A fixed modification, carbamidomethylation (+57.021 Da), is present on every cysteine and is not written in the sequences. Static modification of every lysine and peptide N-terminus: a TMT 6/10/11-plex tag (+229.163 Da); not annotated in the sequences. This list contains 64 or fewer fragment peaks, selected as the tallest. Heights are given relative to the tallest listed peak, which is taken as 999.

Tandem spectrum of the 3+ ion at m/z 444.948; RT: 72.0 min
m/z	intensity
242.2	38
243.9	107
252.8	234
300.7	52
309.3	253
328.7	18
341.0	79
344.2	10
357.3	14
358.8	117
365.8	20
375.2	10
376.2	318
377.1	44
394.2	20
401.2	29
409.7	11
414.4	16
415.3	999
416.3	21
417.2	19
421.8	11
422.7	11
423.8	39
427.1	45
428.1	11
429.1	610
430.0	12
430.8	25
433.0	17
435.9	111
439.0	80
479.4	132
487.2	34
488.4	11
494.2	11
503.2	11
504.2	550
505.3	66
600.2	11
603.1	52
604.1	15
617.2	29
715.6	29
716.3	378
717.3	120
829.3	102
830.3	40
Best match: FPEILQK
Reliability: 0.99
Lower-ranked matches: n/a
Formula: C58[13C]8H107N11[15N]2O15
Intensity explained: 71%
Bonds covered: 4 of 6
Source protein: Arginine--tRNA ligase, cytoplasmic (Rars1, Q9D0I9)
Organism: Mus musculus
Observed mass: 1331.822 Da
Ion assignments:
y1 376.2
y2 504.2
y2²⁺ 252.8
y3 617.2
y3²⁺ 309.3
y4²⁺ 365.8
b3 603.1
b4 716.3
b4²⁺ 358.8
b5 829.3
b5²⁺ 415.3
b6²⁺ 479.4
y2-NH3 487.2
prec-H2O³⁺ 439.0
y2 M+1 505.3
b3 M+1 604.1
b4 M+1 717.3
b5 M+1 830.3

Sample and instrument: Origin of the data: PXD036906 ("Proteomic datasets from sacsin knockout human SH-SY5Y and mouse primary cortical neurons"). Origin (species): Mus musculus. Peptides were produced with trypsin as the protease. Peptides were fragmented with CID. Fragments were measured at unit resolution, so match them within 0.5 m/z.